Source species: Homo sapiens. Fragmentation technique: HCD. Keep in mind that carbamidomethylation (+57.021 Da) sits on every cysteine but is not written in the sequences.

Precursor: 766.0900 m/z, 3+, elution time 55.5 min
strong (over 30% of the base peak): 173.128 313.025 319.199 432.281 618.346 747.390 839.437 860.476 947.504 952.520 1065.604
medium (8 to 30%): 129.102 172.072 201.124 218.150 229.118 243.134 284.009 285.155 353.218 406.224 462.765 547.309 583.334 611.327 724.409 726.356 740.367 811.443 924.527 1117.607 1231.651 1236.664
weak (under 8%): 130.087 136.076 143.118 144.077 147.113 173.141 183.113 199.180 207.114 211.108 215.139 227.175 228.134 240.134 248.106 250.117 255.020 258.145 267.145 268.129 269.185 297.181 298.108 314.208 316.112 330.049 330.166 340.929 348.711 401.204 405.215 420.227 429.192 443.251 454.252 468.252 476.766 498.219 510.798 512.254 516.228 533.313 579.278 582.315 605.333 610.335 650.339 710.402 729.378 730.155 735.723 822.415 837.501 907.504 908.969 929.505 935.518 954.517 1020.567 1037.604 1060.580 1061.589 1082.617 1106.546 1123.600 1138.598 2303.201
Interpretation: (ac)-EQLRGNVLLNGLSLEADITAK (confident)
Modified residues: acetylation on the N-terminus
Calculated mass: 2295.2434 Da
Error: +2.1 ppm
Share of listed intensity explained: 67%
Source protein: Protein-lysine N-methyltransferase EEF2KMT (EEF2KMT, Q96G04)
Position in protein: 195-215
Species: Homo sapiens
Stretches of unproven order: E1-R4, G5-N6
Peak identities: 147.113 y1 | 218.150 y2 | 319.199 y3 | 432.281 y4 | 547.309 y5 | 618.346 y6 | 747.390 y7 | 860.476 y8 | 947.504 y9 | 1060.580 y10 | 1117.607 y11 | 1231.651 y12 | 285.155 b4²⁺ | 740.367 b6 | 839.437 b7 | 420.227 b7²⁺ | 952.520 b8 | 476.766 b8²⁺ | 1065.604 b9 | 533.313 b9²⁺ | 1236.664 b11 | 129.102 y1-H2O | 130.087 y1-NH3 | 201.124 y2-NH3 | 729.378 y7-H2O | 929.505 y9-H2O | 822.415 b7-NH3 | 468.252 b8-NH3²⁺ | 811.443 a7 | 924.527 a8 | 1037.604 a9 | 144.077 GN-CO internal | 172.072 GN internal | 199.180 LL-CO internal | 215.139 IT internal | 227.175 LL internal | 228.134 LN internal | 229.118 DI internal | 240.134 GLS-H2O internal | 243.134 LE internal | 258.145 GLS internal | 314.208 LSL internal | 316.112 EAD internal | 330.166 SLE internal | 401.204 SLEA internal | 443.251 LSLE internal | 1061.589 y10 13C